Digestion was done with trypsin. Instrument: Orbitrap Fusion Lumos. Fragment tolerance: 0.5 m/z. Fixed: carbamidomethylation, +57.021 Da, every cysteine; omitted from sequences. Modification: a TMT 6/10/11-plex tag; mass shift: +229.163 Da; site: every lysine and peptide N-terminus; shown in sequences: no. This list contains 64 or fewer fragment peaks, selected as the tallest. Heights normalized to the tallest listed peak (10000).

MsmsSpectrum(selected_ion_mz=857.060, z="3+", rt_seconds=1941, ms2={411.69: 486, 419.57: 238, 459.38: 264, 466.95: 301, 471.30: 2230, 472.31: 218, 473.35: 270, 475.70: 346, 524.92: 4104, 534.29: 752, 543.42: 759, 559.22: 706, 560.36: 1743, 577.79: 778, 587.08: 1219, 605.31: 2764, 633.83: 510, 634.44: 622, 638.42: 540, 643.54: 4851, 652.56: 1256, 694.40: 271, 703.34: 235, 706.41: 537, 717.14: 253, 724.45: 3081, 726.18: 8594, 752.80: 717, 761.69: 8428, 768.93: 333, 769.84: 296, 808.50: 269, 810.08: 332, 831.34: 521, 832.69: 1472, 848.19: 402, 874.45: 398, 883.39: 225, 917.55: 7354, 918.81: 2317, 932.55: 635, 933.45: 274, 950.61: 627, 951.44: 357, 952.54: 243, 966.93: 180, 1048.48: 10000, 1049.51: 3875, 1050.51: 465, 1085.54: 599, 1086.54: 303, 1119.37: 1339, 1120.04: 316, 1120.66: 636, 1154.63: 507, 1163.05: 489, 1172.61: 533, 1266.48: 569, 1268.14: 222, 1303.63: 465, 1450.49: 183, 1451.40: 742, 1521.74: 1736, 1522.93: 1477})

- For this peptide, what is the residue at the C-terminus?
  It is arginine (R).

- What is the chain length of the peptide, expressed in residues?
  Number of residues: 23.

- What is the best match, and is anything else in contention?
  SAMDSPVPASMFAPEPSS(+79.97)PGAAR (probable) or SAMDSPVPASMFAPEPS(+79.97)SPGAAR (outside chance)

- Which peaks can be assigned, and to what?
  y8(2+)	411.69
y5	471.30
y5+i	472.31
y10(2+)	524.92
y11(2+)	560.36
b10(2+)	587.08
y12(2+)	633.83
y6	638.42
b11-H2O(2+)	643.54
b11(2+)	652.56
b5-H2O	703.34
y8-H3PO4	724.45
b12(2+)	726.18
b13(2+)	761.69
b14(2+)	810.08
b15(2+)	874.45
b7	917.55
y10-H3PO4	950.61
y10	1048.48
y10+i	1049.51
b9	1085.54
b9+i	1086.54
y11	1119.37
b10-H2O	1154.63
b10	1172.61
y12	1266.48
b11	1303.63
b13	1521.74
b13+i	1522.93

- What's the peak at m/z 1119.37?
  m/z 1119.37 represents y11, namely the last 11 residues (APEPSSPGAAR), charge 1+.

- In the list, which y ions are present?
  y5, y6, y8, y10, y11 and y12.